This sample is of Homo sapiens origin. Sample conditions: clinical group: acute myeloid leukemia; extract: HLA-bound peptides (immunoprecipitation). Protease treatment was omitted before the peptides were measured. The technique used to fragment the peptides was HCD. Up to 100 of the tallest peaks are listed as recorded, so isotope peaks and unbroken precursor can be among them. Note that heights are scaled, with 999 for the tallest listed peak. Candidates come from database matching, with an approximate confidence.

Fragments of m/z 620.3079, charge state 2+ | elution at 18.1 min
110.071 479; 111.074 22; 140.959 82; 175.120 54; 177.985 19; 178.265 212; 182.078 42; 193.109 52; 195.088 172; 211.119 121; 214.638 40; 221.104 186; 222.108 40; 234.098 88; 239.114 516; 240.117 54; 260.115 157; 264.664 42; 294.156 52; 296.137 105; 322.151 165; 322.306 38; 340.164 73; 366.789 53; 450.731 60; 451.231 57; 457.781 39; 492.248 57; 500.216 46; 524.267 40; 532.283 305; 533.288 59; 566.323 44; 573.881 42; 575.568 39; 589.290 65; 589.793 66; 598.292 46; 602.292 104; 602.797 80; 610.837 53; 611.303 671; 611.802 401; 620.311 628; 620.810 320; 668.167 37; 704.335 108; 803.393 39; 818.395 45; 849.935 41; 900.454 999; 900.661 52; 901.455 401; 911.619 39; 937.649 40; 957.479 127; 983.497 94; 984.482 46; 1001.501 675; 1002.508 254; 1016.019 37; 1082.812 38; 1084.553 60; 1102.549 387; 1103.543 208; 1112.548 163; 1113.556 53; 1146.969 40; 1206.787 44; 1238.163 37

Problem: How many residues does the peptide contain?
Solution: Residues: 13.

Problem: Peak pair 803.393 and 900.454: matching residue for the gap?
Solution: Gap: 97.061 | Match: proline (P) | Residue mass: 97.053

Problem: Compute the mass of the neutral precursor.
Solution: Using (m/z − 1.00728) × 2, the mass is 1238.601 Da.

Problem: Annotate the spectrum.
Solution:
ion	m/z
y10+	900.454
y11+	1001.501
precursor-H2O++	611.303
precursor++	620.311
b2+	239.114
immonium H	110.071
y10+ iso1	901.455
precursor-H2O++ iso1	611.802
y12+	1102.549
precursor++ iso1	620.810
y6+	532.283
y11+ iso1	1002.508
y12+ iso1	1103.543
b2-H2O+	221.104
b3-H2O+	322.151
a2+	211.119
y8+	704.335
y11-H2O+	983.497
b3+	340.164
y10++	450.731
y12-H2O+	1084.553
y6+ iso1	533.288
y11-H2O++	492.248
y10++ iso1	451.231
b2+ iso1	240.117
y1+	175.120
y11-NH3+	984.482
b2-H2O+ iso1	222.108
y9+	803.393
immonium H iso1	111.074

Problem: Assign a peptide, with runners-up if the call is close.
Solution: HTTPVGDGAAGTR (0.99)